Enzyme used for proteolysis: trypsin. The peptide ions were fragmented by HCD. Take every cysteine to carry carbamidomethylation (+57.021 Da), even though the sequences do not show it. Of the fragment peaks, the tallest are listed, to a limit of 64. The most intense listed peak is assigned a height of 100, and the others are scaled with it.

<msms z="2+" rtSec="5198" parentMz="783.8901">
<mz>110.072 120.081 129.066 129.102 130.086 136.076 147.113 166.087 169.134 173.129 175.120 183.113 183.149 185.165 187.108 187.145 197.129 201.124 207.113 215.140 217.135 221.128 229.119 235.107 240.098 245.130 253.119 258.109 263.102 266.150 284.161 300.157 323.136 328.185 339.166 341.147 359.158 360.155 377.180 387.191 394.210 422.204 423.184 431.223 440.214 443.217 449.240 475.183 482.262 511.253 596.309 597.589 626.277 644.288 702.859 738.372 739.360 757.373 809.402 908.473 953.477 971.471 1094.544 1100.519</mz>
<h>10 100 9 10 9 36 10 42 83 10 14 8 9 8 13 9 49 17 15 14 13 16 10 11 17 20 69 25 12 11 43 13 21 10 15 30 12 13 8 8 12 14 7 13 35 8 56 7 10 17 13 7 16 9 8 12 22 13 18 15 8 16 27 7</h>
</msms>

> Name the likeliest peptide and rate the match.
EQTVADLVDFPVSF
Probability correct: 99%

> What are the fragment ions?
120.081: imm(F), 166.087: y1, 169.134: int. PV-CO, 173.129: int. TV-CO, 183.113: int. TV-H2O, 187.108: int. VS, 197.129: int. PV, 201.124: int. TV, 217.135: int. FP-CO, 229.119: int. DL, 235.107: y2-H2O, 240.098: b2-H2O, 245.130: int. FP, 253.119: y2, 258.109: b2, 263.102: int. DF, 266.150: int. PVS-H2O, 284.161: int. PVS, 300.157: int. ADL, 328.185: int. DLV, 341.147: b3-H2O, 359.158: b3, 360.155: int. DFP, 387.191: int. TVAD, 440.214: b4-H2O, 443.217: int. DLVD, 449.240: y4, 511.253: b5-H2O, 596.309: y5, 626.277: b6-H2O, 644.288: b6, 739.360: b7-H2O, 757.373: b7, 971.471: b9, 1100.519: b10-H2O

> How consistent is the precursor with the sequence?
Taking 783.8879 as the calculated m/z, the error equals +2.7 ppm.

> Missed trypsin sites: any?
None were missed.

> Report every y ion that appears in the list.
y1, y2, y4 and y5.

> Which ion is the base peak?
m/z 120.081 is labelled imm(F), which refers to the immonium ion of phenylalanine.